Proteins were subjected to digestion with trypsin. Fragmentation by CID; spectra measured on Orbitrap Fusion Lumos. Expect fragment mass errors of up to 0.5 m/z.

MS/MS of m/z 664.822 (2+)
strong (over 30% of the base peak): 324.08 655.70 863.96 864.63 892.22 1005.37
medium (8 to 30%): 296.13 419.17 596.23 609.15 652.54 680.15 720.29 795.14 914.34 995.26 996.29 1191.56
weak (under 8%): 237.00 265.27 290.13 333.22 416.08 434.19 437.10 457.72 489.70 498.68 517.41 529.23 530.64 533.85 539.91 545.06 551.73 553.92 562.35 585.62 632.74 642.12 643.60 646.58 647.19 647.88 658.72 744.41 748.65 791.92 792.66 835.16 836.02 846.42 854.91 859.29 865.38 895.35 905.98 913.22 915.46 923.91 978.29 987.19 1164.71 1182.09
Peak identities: 333.22 = y2 +WK; 434.19 = y3 +T; 720.29 = y6 +NTA; 892.22 = y8 +GD; 1005.37 = y9 +L; 1191.56 = y10 +W; 596.23 = y10(2+); 324.08 = b2 +HW; 437.10 = b3 +L; 609.15 = b5 +GD; 895.35 = b8 +NTA; 996.29 = b9 +T; 416.08 = y3-18; 419.17 = b3-18; 978.29 = b9-18; 296.13 = a2; 655.70 = precursor-18(2+)
Call: HWLGDNTATWK - 99%
Elemental formula: C61H85N17O17
Calculated monoisotopic mass: 1327.6309 Da
Share of listed intensity explained: 53%
Bonds covered: 6 of 10
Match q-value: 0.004
Protein: Sucrase-isomaltase, intestinal (Mgam, A0A571BF69)
Position in protein: 598-608
Measured neutral mass: 1327.629 Da
Order not fixed by the main ion series: G4-D5, N6-A8, W10-K11